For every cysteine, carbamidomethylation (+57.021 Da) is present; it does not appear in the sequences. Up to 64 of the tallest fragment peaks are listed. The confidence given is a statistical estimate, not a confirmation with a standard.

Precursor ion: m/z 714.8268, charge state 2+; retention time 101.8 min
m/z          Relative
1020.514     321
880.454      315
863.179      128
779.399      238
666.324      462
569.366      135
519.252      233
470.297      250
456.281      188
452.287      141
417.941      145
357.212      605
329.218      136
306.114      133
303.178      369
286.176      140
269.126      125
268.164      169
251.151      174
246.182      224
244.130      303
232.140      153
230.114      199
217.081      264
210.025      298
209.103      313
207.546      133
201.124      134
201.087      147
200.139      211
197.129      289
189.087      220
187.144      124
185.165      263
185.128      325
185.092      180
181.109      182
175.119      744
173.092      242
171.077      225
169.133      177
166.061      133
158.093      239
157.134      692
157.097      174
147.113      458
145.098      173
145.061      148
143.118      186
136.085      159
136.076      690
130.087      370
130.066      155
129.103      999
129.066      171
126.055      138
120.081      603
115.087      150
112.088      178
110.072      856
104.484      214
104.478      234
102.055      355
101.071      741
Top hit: SEQGM[+15.9949]TLFTDAGR (0.99)
Calculated mass: 1427.6351 Da; Error: +2.8 ppm; Cleavages seen: 8 of 12; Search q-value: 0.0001; Protein's organism: Bordetella bronchiseptica; Measured neutral mass: 1427.639 Da; Residues the ladder does not order: S1-E2, Q3-M5, T9-D10
Assignments:
y1: 175.119
y2: 232.140
y3: 303.178
y5: 519.252
y6: 666.324
y7: 779.399
y8: 880.454
b2: 217.081
y1-NH3: 158.093
y10-CH4SO: 1020.514
a2: 189.087
GM[+15.9949]T internal: 306.114
imm. Q: 101.071
imm. E: 102.055
imm. R-NH3: 112.088
imm. F: 120.081

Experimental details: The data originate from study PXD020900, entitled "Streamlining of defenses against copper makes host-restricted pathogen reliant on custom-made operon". Species: Bordetella bronchiseptica. French press lysis; ultracentrifugation into soluble and insoluble fractions; short SDS-PAGE stacking, one gel slice per sample, in-gel trypsin digestion; nanoLC C18 500 mm, 170 min gradient; Q Exactive HCD top-15 DDA. Recorded for this sample: material: cells; medium: Stainer-Scholte medium. Proteins were subjected to digestion with trypsin. The spectra were recorded on Q Exactive.